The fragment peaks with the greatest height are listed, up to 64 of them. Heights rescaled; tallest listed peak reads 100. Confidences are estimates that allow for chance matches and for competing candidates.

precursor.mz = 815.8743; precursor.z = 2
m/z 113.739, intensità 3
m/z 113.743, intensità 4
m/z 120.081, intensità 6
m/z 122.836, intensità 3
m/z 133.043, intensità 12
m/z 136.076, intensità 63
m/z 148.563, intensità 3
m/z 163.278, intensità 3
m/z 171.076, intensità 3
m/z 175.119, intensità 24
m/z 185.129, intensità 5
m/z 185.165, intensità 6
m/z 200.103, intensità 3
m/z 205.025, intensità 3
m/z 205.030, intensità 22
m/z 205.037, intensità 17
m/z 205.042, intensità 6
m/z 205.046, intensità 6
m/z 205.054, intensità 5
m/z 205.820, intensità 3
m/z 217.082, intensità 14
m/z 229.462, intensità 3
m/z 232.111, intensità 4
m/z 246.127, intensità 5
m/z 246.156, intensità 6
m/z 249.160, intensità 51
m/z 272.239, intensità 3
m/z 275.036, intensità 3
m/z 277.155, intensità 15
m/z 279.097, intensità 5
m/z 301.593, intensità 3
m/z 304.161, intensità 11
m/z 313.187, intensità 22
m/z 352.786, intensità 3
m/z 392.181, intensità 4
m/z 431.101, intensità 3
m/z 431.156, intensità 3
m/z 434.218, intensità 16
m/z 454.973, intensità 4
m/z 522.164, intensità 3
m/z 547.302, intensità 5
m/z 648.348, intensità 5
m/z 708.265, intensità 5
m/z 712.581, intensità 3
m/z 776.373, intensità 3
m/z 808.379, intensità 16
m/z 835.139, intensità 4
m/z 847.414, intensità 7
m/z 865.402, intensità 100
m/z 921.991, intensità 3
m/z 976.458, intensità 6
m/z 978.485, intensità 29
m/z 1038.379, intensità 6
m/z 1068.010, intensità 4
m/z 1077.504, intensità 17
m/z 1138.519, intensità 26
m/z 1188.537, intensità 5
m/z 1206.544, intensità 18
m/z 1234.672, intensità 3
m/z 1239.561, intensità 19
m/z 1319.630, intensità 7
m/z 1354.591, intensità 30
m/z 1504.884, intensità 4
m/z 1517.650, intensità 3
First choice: IYDTC(cam)IGC(cam)TLC(cam)VR (confidence 99%)
Modifications: carbamidomethylation on C5, carbamidomethylation on C8 and carbamidomethylation on C11
Monoisotopic mass: 1629.7313 Da
Mass error: +1.7 ppm
Matched intensity: 61%
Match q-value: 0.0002
Source protein: Photosystem I iron-sulfur center (psaC, A0A1Q9DPP2)
Measured neutral mass: 1629.734 Da
Peak labels:
m/z 113.739, intensità 3 unknown
m/z 113.743, intensità 4 unknown
m/z 120.081, intensità 6 unknown
m/z 122.836, intensità 3 unknown
m/z 133.043, intensità 12 C(cam) immonium
m/z 136.076, intensità 63 Y immonium
m/z 148.563, intensità 3 unknown
m/z 163.278, intensità 3 unknown
m/z 171.076, intensità 3 unknown
m/z 175.119, intensità 24 y1
m/z 185.129, intensità 5 unknown
m/z 185.165, intensità 6 unknown
m/z 200.103, intensità 3 unknown
m/z 205.025, intensità 3 unknown
m/z 205.030, intensità 22 unknown
m/z 205.037, intensità 17 unknown
m/z 205.042, intensità 6 unknown
m/z 205.046, intensità 6 unknown
m/z 205.054, intensità 5 unknown
m/z 205.820, intensità 3 unknown
m/z 217.082, intensità 14 internal DT
m/z 229.462, intensità 3 unknown
m/z 232.111, intensità 4 unknown
m/z 246.127, intensità 5 unknown
m/z 246.156, intensità 6 unknown
m/z 249.160, intensità 51 a2
m/z 272.239, intensità 3 unknown
m/z 275.036, intensità 3 unknown
m/z 277.155, intensità 15 b2
m/z 279.097, intensità 5 internal YD
m/z 301.593, intensità 3 unknown
m/z 304.161, intensità 11 unknown
m/z 313.187, intensità 22 unknown
m/z 352.786, intensità 3 unknown
m/z 392.181, intensità 4 b3
m/z 431.101, intensità 3 unknown
m/z 431.156, intensità 3 unknown
m/z 434.218, intensità 16 y3
m/z 454.973, intensità 4 unknown
m/z 522.164, intensità 3 unknown
m/z 547.302, intensità 5 y4
m/z 648.348, intensità 5 y5
m/z 708.265, intensità 5 unknown
m/z 712.581, intensità 3 unknown
m/z 776.373, intensità 3 unknown
m/z 808.379, intensità 16 y6
m/z 835.139, intensità 4 unknown
m/z 847.414, intensità 7 unknown
m/z 865.402, intensità 100 y7
m/z 921.991, intensità 3 unknown
m/z 976.458, intensità 6 unknown
m/z 978.485, intensità 29 y8
m/z 1038.379, intensità 6 unknown
m/z 1068.010, intensità 4 unknown
m/z 1077.504, intensità 17 unknown
m/z 1138.519, intensità 26 y9
m/z 1188.537, intensità 5 unknown
m/z 1206.544, intensità 18 unknown
m/z 1234.672, intensità 3 unknown
m/z 1239.561, intensità 19 y10
m/z 1319.630, intensità 7 unknown
m/z 1354.591, intensità 30 y11
m/z 1504.884, intensità 4 unknown
m/z 1517.650, intensità 3 y12
Apparently also in the isolation window: IAQLETELEETEAR, charge 2, m/z 816.41; its peaks: 185.129 -> b2, 246.156 -> y2, 313.187 -> b3, 847.414 -> y7, 976.458 -> y8, 1077.504 -> y9, 1206.544 -> y10, 1319.630 -> y11

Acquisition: The digesting enzyme was trypsin. Recorded on Q Exactive.